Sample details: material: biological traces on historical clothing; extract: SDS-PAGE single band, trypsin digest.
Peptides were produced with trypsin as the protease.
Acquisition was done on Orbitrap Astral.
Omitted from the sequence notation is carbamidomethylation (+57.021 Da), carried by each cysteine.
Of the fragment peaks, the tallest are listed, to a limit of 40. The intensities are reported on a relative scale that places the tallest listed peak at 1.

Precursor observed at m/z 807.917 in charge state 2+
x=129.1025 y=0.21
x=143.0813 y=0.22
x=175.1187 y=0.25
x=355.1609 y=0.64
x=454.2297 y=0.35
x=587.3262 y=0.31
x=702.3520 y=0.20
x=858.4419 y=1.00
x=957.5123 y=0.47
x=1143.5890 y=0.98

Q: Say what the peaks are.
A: y1+ = 175.1187, y5+ = 587.3262, y6+ = 702.3520, y8+ = 858.4419, y9+ = 957.5123, y10+ = 1143.5890, b2+ = 143.0813, b4-H2O+ = 355.1609, b5-H2O+ = 454.2297

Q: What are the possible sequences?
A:
- AAETVWVGVDNQGLR	very strong, 99%

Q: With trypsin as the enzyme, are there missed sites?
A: Zero.

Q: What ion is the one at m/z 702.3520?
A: mz=702.3520; ion=y6+; description=the last 6 residues (DNQGLR), charge 1+